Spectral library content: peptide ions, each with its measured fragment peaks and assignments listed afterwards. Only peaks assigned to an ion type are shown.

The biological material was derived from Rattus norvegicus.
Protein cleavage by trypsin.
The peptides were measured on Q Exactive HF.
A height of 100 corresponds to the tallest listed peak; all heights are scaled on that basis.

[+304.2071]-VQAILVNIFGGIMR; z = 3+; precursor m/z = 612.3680
120.081;4 = Imm-F
158.092;2 = y1-NH3
175.119;9 = y1
185.165;4 = int. LV-CO
200.139;6 = int. NI-CO
213.160;2 = int. LV
214.119;5 = int. VN
228.134;4 = int. NI
262.119;3 = int. FGG
289.132;6 = y2-NH3
305.214;2 = cleaved tag
306.159;2 = y2
327.203;4 = int. LVN
375.203;3 = int. NIF
376.287;2 = a1
404.283;13 = b1
476.264;4 = y4
516.259;1 = y5-NH3
532.341;33 = b2
533.286;23 = y5
575.383;5 = a3
603.378;100 = b3
663.327;3 = y6-NH3
680.354;57 = y6
688.467;9 = a4
716.462;83 = b4
793.438;17 = y7
801.550;2 = a5
829.546;41 = b5
890.454;7 = y8-NH3
907.481;46 = y8
928.615;6 = b6
989.524;6 = y9-NH3
1006.549;22 = y9
1042.658;5 = b7
1102.606;4 = y10-NH3
1119.634;12 = y10
1155.742;2 = b8
Assignment confidence: almost certain, 99%